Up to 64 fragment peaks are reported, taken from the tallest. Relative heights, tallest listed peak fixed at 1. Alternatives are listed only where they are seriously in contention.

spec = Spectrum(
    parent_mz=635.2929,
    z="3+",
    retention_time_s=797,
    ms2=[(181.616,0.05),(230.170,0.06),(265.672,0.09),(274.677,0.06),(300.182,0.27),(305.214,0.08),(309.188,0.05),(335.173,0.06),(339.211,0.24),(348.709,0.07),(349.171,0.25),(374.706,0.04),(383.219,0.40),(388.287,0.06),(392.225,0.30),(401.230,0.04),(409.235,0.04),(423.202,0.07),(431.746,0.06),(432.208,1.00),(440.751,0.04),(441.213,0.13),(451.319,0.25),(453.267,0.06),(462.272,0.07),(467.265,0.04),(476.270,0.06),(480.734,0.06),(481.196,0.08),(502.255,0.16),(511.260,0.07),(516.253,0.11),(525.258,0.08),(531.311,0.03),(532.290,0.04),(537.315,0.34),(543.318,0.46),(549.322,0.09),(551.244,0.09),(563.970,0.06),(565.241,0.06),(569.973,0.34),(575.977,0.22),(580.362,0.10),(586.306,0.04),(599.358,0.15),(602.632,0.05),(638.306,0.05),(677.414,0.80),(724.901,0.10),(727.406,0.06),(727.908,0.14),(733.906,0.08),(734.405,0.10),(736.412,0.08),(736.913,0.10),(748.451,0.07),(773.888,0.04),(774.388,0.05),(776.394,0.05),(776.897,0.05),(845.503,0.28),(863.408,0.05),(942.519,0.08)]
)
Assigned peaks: 451.319: y1+ +K(+304.21), 580.362: y2+ +E, 677.414: y3+ +P, 339.211: y3++, 748.451: y4+ +A, 845.503: y5+ +P, 265.672: b2-H3PO4++, 349.171: b3-H3PO4++, 481.196: b5-H3PO4++, 565.241: b7-H3PO4++, 602.632: prec-H3PO4+++, 305.214: intact tag
Proposed sequence: (+304.21)-S(+79.97)RS(+79.97)PS(+79.97)PAPEK(+304.21) (95%)
Modifications: a TMTpro tag on the N-terminus, phosphorylation on S1, phosphorylation on S3, phosphorylation on S5 and a TMTpro tag on K10
Molecular formula: C60[13C]14H127N16[15N]4O31P3
Theoretical neutral mass: 1902.8540 Da
Mass error: +1.5 ppm
Matched intensity: 27%
Backbone bonds with an ion: 5 of 9
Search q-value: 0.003
Measured neutral mass: 1902.857 Da

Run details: The material is from Homo sapiens. Sample conditions: strain: RPE1; material: cells; tmt mix: wild type and Cdh1 mutant, barasertib and untreated. Digestion enzyme: trypsin. Acquisition details: instrument Orbitrap Eclipse, fragmentation HCD.